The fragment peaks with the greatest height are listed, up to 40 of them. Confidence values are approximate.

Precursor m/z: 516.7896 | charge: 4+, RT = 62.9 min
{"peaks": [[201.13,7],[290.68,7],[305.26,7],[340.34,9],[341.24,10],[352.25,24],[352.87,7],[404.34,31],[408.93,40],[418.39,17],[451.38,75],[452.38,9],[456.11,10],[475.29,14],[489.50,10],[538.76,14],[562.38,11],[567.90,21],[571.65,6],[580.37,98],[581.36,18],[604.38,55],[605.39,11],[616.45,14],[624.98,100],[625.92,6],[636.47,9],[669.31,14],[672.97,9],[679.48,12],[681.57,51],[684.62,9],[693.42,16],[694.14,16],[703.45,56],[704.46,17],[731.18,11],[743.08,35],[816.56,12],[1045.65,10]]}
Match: (itraq8)-VAEVLNDPENVEK(itraq8) (confidence 99%)
Modifications: an iTRAQ 8-plex tag on the N-terminus and an iTRAQ 8-plex tag on K13; Formula: C76[13C]14H150N22[15N]2O30; Share of listed intensity explained: 84%; Bond coverage: 11 of 12; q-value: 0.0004; Order taken from the database: P8-E9
Fragment assignments:
290.68: y2^2+
340.34: y3^2+
352.25: b4^2+
404.34: b1
408.93: b5^2+
451.38: y1
452.38: y1 iso1
475.29: b2
562.38: y2-H2O
567.90: y7^2+
580.37: y2
581.36: y2 iso1
604.38: b3
605.39: b3 iso1
624.98: y8^2+
636.47: b9^2+
679.48: y3
681.57: y9^2+
684.62: b10-H2O^2+
693.42: b10^2+
703.45: b4
704.46: b4 iso1
731.18: y10^2+
743.08: b11^2+
816.56: b5
1045.65: b7

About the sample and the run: Origin (species): Rattus rattus. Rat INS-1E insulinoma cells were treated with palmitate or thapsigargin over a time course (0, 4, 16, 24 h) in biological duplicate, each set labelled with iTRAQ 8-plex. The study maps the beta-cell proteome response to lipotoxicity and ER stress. The sample: material: INS-1E insulinoma cells; strain: INS-1E. The sample was digested using trypsin. The spectra come from LTQ Orbitrap Velos, and fragmentation was by CID. The fragment scans are low resolution (about ±0.5 m/z).